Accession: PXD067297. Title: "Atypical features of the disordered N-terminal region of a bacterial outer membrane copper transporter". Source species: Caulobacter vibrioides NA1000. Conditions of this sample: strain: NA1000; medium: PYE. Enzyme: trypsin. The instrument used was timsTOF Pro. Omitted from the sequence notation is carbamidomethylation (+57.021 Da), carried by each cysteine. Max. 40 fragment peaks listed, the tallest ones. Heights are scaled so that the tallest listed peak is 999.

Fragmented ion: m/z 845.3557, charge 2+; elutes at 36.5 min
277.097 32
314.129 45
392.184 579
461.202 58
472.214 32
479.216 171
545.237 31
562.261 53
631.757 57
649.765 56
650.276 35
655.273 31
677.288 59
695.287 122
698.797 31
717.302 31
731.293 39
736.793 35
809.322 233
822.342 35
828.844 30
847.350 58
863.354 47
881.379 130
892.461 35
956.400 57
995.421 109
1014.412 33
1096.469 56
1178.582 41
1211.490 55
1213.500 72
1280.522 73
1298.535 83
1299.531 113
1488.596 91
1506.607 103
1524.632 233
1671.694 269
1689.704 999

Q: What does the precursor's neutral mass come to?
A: Evaluating 2 × (m/z − 1.00728) gives 1688.697 Da.

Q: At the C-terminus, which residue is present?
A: Phenylalanine, symbol F.

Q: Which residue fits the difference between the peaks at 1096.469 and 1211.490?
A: For a gap of 115.021, the match is aspartate (D), with residue mass 115.027.

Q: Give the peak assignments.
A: [(392.18, "y3 +PEF"), (479.22, "y4 +S"), (695.29, "y6 +TD"), (809.32, "y7 +N"), (956.40, "y8 +F"), (562.26, "b5"), (677.29, "b6 +D"), (881.38, "b8 +GF"), (995.42, "b9 +N"), (1096.47, "b10 +T"), (1211.49, "b11 +D"), (1298.54, "b12 +S"), (649.77, "b12^2+"), (1524.63, "b14 +PE"), (461.20, "y4-H2O"), (545.24, "b5-NH3"), (863.35, "b8-H2O"), (1280.52, "b12-H2O"), (1506.61, "b14-H2O"), (1689.70, "precursor"), (1299.53, "b12 isotope")]

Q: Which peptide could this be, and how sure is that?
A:
#1 GKNDFDGFNTDSPEF (confidence 0.99)